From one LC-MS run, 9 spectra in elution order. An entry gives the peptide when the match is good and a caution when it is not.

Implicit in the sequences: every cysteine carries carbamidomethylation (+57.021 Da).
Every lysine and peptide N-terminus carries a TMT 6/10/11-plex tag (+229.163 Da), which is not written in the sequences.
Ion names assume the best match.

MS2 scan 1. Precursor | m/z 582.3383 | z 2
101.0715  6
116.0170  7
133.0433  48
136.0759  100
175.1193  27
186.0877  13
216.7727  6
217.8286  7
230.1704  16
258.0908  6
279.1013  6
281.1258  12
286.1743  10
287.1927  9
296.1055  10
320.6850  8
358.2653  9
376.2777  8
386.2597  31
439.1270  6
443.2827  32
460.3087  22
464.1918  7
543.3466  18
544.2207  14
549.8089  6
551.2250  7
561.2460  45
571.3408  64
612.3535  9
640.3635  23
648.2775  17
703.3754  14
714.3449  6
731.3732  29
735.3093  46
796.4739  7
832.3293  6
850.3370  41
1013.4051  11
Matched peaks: none made
Proposed peptide: unidentified

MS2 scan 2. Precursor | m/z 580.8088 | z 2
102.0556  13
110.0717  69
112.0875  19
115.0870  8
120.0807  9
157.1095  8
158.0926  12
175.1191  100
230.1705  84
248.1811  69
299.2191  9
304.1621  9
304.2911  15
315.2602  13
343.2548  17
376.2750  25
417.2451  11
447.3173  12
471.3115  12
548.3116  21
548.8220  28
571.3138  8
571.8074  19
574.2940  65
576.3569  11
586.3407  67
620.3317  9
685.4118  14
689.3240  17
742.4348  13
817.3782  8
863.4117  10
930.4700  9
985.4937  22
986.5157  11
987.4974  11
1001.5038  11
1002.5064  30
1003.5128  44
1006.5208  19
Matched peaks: none made
Proposed peptide: not identified

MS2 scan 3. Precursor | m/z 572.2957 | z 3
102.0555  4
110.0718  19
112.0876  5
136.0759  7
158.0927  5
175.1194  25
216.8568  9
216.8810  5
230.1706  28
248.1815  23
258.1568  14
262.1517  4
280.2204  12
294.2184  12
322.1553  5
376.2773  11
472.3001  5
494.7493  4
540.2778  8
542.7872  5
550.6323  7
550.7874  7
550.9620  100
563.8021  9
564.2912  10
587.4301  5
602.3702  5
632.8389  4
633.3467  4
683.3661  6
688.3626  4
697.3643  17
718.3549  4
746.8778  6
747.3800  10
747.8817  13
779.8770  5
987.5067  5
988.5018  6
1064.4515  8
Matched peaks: y1 175.1194, y2 322.1553, b1 587.4301, b1^2 294.2184, b7^2 632.8389, b8^2 697.3643, y1-17 158.0927, y2-64 258.1568, y9-64 1064.4515, b8-18^2 688.3626, prec-64^3 550.9620, immonium E 102.0555, immonium R-17 112.0876, whole tag 230.1706
Proposed peptide: KPFECGSEM(+15.99)R (0.50)

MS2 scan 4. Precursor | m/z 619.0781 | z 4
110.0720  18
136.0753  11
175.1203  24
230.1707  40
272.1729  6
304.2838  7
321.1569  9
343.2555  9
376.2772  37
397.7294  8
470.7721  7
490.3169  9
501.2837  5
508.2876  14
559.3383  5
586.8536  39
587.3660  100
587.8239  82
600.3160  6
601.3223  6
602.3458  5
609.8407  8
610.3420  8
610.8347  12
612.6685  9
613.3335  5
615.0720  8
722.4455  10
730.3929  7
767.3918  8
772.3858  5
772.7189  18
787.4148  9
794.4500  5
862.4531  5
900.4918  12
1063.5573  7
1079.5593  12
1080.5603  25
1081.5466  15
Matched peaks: none made
Proposed peptide: unassigned

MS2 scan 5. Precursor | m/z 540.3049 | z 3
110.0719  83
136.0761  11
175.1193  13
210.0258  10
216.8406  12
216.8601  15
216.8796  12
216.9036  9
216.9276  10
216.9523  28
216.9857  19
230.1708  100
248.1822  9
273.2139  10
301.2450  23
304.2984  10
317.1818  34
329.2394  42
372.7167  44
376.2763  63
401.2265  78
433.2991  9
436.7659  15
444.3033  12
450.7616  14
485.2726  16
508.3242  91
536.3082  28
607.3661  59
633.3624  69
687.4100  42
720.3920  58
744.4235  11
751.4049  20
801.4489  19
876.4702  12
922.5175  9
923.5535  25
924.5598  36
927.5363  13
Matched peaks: y1 175.1193, y5 744.4235, y5^2 372.7167, y6 801.4489, y6^2 401.2265, b1 329.2394, b5 687.4100, a1 301.2450
Proposed peptide: VPGGFMGARWRR (0.35)

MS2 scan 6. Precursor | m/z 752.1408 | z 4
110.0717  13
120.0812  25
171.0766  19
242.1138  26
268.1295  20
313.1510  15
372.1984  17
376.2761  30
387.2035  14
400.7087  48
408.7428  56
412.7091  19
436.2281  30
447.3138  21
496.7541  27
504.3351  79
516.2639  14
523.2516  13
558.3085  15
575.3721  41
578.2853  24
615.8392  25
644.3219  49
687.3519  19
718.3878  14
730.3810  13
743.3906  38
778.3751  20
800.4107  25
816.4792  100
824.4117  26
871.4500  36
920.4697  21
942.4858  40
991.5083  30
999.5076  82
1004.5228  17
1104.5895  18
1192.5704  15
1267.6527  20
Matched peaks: none made
Proposed peptide: unassigned

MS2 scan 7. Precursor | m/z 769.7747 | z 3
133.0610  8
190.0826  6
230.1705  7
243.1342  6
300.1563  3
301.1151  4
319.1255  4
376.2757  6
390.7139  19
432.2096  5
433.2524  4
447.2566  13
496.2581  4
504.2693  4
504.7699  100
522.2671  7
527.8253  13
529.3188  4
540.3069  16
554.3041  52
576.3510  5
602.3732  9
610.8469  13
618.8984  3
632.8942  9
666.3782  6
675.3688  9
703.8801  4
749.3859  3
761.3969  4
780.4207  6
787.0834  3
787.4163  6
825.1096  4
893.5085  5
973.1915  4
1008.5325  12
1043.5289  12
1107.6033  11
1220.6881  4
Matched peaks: y9 1043.5289, y9^2 522.2671, b6^2 527.8253, b7^2 576.3510, b8^2 632.8942, whole tag 230.1705
Proposed peptide: KPAQGNPLPPQIFNGDR (0.50); TTESKQSESAVVEPK (0.10)

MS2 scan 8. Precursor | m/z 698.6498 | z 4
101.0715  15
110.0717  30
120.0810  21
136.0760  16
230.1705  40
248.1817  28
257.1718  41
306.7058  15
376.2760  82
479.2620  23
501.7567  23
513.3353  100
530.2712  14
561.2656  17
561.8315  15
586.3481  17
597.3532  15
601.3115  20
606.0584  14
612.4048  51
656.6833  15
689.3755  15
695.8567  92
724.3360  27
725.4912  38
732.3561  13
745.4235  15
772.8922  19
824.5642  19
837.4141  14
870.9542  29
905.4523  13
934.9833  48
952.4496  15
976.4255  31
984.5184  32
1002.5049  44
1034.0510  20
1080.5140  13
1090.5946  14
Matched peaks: none made
Proposed peptide: unidentified

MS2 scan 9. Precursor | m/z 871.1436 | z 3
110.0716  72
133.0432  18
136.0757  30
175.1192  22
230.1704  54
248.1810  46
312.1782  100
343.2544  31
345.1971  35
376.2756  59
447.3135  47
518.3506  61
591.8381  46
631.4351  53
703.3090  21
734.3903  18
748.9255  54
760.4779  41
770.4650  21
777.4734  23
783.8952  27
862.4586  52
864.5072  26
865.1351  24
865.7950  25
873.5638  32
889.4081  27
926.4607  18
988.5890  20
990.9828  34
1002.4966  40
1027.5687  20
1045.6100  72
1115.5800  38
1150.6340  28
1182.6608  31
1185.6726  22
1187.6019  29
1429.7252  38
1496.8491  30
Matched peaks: none made
Proposed peptide: unidentified

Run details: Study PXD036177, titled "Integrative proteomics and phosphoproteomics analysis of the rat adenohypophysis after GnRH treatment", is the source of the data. Derived from Rattus norvegicus. Conditions of this sample: material: adenohypophysis; multiplexed conditions: negative control and GnRH (gonadorelin) treated. Enzyme: trypsin. Acquisition details: instrument Q Exactive HF, fragmentation HCD.